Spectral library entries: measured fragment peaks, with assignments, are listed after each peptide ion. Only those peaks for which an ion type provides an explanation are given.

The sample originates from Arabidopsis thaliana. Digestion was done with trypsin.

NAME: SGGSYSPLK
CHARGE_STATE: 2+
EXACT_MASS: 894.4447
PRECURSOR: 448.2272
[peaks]
[751.399,100] <y7>
[357.250,74] <y3>
[145.061,65] <b2>
[808.421,58] <y8>
[444.283,54] <y4>
[147.113,51] <y1>
[607.343,44] <y5>
[694.373,40] <y6>
[260.197,21] <y2>
[202.082,11] <b3>
Match confidence: very likely

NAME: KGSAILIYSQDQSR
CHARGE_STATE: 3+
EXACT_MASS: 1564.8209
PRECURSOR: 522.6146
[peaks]
[720.328,100] <y6>
[570.362,90] <b6>
[883.390,79] <y7>
[683.445,76] <b7>
[457.276,40] <b5>
[505.239,37] <y4>
[633.292,35] <y5>
[390.211,28] <y3>
[542.368,18] <a6>
[996.472,18] <y8>
[175.119,11] <y1>
[865.382,11] <y7-H2O>
[655.451,11] <a7>
[616.266,10] <y5-NH3>
[429.281,10] <a5>
[216.098,10] <internal SQ>
[846.506,7] <b8>
[329.183,7] <internal GSAI>
[262.150,6] <y2>
[552.352,6] <b6-H2O>
Match confidence: near certain

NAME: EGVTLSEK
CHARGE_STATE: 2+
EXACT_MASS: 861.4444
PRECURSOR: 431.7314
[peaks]
[577.319,100] <y5>
[363.188,90] <y3>
[476.270,61] <y4>
[147.113,28] <y1>
[369.176,28] <b4-H2O>
[258.145,22] <a3>
[676.391,18] <y6>
[187.144,17] <internal TL-CO>
[169.061,14] <b2-H2O>
[268.129,14] <b3-H2O>
[276.156,12] <y2>
[201.124,11] <internal VT>
[733.415,11] <y7>
[187.072,9] <b2>
[215.140,9] <internal TL>
[559.314,5] <y5-H2O>
[189.087,5] <internal SE-CO>
[289.164,4] <y5²⁺>
[458.265,4] <y4-H2O>
[173.129,4] <internal VT-CO>
[358.201,3] <y7-H2O²⁺>
[217.082,3] <internal SE>
[183.113,3] <internal VT-H2O>
Match confidence: near certain

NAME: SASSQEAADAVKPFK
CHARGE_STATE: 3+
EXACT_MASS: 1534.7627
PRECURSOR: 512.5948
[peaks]
[391.234,100] <y3>
[159.077,84] <b2>
[875.498,80] <y8>
[946.532,71] <y9>
[804.461,62] <y7>
[593.810,58] <y11-NH3²⁺>
[1075.577,46] <y10>
[258.110,39] <internal QE>
[519.329,39] <y4>
[689.351,36] <y13²⁺>
[216.098,30] <internal SQ>
[593.314,28] <y11-H2O²⁺>
[147.113,27] <y1>
[538.293,25] <y10²⁺>
[645.841,25] <y12²⁺>
[529.287,24] <y10-H2O²⁺>
[602.320,23] <y11²⁺>
[618.399,21] <y5>
[329.146,21] <internal QEA>
[187.071,18] <internal AD>
[473.771,17] <y9²⁺>
[294.181,16] <y2>
[373.223,14] <y3-H2O>
[345.222,13] <y6²⁺>
Match confidence: near certain

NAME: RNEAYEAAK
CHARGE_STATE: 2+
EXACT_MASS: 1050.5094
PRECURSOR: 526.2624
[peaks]
[763.333,100] <b6>
[834.373,72] <b7>
[905.406,56] <b8>
[877.412,54] <a8>
[147.113,39] <y1>
[634.295,30] <b5>
[218.149,26] <y2>
[289.186,24] <y3>
[806.373,23] <a7>
[471.232,22] <b4>
[735.341,13] <a6>
[382.171,10] <b6²⁺>
[417.688,5] <b7²⁺>
[200.139,5] <y2-H2O>
[606.297,5] <a5>
[400.193,4] <b3>
[143.081,3] <internal AA>
Match confidence: near certain

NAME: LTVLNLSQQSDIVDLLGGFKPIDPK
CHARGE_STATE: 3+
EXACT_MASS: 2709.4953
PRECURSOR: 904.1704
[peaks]
[244.164,100] <y2>
[296.195,35] <b3-H2O>
[1142.611,24] <y21²⁺>
[958.528,24] <y9>
[1029.042,20] <y19²⁺>
[569.326,17] <y5>
[1085.581,14] <y20²⁺>
[197.127,13] <b2-H2O>
[314.205,12] <b3>
[228.133,11] <internal LN>
[1398.782,10] <y13>
[215.138,10] <b2>
[1299.732,10] <y12>
[226.154,10] <y2-H2O>
[1071.606,9] <y10>
[921.499,9] <y17²⁺>
[524.310,8] <b5-NH3>
[985.520,8] <y18²⁺>
[654.416,7] <b6>
[977.014,7] <y18-NH3²⁺>
[147.112,7] <y1>
[1184.692,6] <y11>
[857.469,6] <y16²⁺>
[523.322,6] <b5-H2O>
[636.402,6] <b6-H2O>
Match confidence: near certain